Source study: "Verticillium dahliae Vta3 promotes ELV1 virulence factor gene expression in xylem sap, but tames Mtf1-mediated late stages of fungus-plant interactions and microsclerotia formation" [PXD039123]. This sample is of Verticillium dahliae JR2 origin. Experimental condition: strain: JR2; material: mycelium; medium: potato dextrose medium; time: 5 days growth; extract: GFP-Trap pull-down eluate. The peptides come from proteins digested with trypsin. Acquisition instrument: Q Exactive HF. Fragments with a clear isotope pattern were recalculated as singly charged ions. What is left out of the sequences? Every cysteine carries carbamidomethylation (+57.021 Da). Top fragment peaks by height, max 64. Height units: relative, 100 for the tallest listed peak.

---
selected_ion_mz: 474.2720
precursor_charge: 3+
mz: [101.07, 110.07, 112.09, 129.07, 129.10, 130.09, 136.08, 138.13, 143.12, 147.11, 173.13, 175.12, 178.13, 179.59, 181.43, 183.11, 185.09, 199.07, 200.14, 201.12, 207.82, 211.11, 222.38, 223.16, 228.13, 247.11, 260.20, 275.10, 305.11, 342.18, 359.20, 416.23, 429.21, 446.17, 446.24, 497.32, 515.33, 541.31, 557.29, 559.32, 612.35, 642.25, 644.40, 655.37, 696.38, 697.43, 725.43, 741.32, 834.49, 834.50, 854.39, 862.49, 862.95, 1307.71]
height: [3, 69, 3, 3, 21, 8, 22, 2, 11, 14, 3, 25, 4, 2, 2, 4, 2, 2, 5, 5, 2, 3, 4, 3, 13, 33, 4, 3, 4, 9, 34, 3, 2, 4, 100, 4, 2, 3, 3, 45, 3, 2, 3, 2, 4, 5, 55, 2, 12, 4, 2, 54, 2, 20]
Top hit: INIRVEHISPSR
Posterior probability: 99%
Other candidates: none
Modifications: none | Molecular formula: C61H105N21O18 | Share of listed intensity explained: 72% | Bonds covered: 8 of 11 | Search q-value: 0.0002 | From protein: 60S ribosomal protein L21-A (BJF96_g8705, A0A2J8DQX4) | Residues: 89-100 | Species: Verticillium dahliae | Precursor neutral mass: 1419.794 Da
Matched peaks: 446.24 (y4), 110.07 (H immonium), 725.43 (b6), 862.49 (b7), 559.32 (y5), 359.20 (y3), 175.12 (y1), 1307.71 (y11), 228.13 (b2), 834.49 (a7), 342.18 (y3-17), 201.12 (internal IS), 697.43 (a6), 200.14 (a2), 183.11 (internal IS-18), 497.32 (b4), 696.38 (y6), 541.31 (y5-18), 211.11 (b2-17), 173.13 (internal IS-28), 112.09 (R-17 immonium), 429.21 (y4-17), 185.09 (internal SP)